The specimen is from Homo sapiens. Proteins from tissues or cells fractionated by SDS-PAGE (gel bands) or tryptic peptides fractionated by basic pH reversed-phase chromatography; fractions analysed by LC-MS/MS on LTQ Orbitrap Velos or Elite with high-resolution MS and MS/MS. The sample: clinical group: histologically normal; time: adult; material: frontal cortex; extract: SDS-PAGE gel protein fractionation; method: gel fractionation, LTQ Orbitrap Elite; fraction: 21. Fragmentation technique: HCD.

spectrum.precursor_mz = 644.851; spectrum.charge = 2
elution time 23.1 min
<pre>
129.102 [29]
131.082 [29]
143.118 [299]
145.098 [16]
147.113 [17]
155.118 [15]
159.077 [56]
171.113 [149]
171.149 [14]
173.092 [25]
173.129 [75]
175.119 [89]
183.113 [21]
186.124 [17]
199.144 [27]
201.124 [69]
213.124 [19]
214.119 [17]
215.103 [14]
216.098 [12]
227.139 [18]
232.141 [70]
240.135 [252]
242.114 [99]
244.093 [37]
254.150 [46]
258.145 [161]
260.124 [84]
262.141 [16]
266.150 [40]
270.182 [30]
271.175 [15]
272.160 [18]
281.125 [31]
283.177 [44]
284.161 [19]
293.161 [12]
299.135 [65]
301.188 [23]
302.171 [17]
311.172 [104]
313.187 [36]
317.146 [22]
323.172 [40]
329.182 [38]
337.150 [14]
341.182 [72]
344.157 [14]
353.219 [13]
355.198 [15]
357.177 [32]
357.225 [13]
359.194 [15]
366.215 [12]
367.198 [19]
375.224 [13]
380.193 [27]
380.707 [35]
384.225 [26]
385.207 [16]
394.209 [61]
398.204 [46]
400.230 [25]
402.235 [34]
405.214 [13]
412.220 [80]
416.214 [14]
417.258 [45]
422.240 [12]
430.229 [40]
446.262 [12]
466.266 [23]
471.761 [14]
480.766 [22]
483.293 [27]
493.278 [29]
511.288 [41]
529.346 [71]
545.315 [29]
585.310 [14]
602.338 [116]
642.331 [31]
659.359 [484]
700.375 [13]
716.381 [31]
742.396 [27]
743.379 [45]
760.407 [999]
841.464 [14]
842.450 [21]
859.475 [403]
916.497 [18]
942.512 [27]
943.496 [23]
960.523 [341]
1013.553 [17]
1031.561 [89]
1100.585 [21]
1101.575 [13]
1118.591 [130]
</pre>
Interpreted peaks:
131.08  int(SA-CO)
143.12  a2
145.10  int(AT-CO)
159.08  int(SA)
171.11  b2
173.09  int(AT)
173.13  int(LS-CO)
183.11  int(LS-H2O)
186.12  int(KG)
201.12  int(LS)
216.10  int(TGG)
232.14  y2
240.14  b3-H2O
242.11  int(SAT-H2O)
254.15  int(LSA-H2O)
258.15  b3
260.12  int(SAT)
272.16  int(LSA)
284.16  int(TVT-H2O)
301.19  a4
302.17  int(TVT)
311.17  b4-H2O
329.18  b4
344.16  int(TGGQ)
359.19  int(SATV)
380.71  y8++
400.23  y4-NH3
402.24  a5
412.22  b5-H2O
417.26  y4
430.23  b5
471.76  y10-H2O++
480.77  y10++
511.29  b6-H2O
545.32  y5
585.31  y6-NH3
602.34  y6
642.33  y7-NH3
659.36  y7
742.40  y8-H2O
743.38  y8-NH3
760.41  y8
841.46  y9-H2O
842.45  y9-NH3
859.48  y9
942.51  y10-H2O
943.50  y10-NH3
960.52  y10
1013.55  y11-H2O
1031.56  y11
1100.59  y12-H2O
1101.58  y12-NH3
1118.59  y12
Proposed sequence: GLSATVTGGQKGRG
Confidence: 0.99
Chemical formula: C52H93N19O19 | Theoretical neutral mass: 1287.6895 Da | Protein: Myelin proteolipid protein (PLP1, P60201) | Protein's organism: Homo sapiens | Residues whose order the peaks leave open: G1-L2, K11-G12, R13-G14